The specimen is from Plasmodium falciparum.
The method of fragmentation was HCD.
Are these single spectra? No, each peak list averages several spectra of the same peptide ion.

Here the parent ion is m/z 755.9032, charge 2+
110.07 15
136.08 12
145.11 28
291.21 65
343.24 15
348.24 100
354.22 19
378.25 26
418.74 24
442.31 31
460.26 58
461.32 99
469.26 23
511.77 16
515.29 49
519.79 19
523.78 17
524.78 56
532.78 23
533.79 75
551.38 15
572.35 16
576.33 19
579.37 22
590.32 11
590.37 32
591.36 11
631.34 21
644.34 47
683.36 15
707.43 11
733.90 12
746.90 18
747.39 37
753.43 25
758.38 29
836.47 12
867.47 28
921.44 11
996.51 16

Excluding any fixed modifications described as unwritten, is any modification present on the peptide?
Yes, record an iTRAQ 4-plex tag on the N-terminus and an iTRAQ 4-plex tag on K10.

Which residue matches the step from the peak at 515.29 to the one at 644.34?
A residue mass of 129.04, that of glutamate (E), matches the observed gap of 129.05.

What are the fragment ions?
291.21 y1 | 348.24 y2 | 461.32 y3 | 753.43 y5 | 867.47 y6 | 996.51 y7 | 515.29 b3 | 644.34 b4 | 758.38 b5 | 921.44 b6 | 572.35 y4-H2O | 746.90 prec-H2O^2+ | 747.39 prec-NH3^2+ | 136.08 imm(Y) | 145.11 intact tag

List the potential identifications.
- [iTRAQ4plex]-LQEENYELGK[iTRAQ4plex] - 99%

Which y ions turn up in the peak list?
y1, y2, y3, y5, y6 and y7.